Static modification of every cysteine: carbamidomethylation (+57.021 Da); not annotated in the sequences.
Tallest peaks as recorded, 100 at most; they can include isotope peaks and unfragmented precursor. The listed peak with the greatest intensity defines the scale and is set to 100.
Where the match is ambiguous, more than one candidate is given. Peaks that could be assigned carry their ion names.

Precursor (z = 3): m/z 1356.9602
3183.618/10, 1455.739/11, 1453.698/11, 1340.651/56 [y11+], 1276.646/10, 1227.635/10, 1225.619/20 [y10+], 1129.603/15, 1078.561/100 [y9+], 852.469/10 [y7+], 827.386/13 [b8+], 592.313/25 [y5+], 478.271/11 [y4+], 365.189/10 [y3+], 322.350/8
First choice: SLGQNPTEAELQDM(ox)INEVDADGNGTIDFPEFLNLM(ox)AK (confidence 0.60)

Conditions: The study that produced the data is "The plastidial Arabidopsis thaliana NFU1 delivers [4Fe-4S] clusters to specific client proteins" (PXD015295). The sample was sourced from Arabidopsis thaliana. Experimental condition: material: seedlings; time: 14 days; extract: anti-GFP co-immunoprecipitate. Protease used: trypsin. Mass spectrometer used: Q Exactive. Fragments with a clear isotope pattern were recalculated as singly charged ions.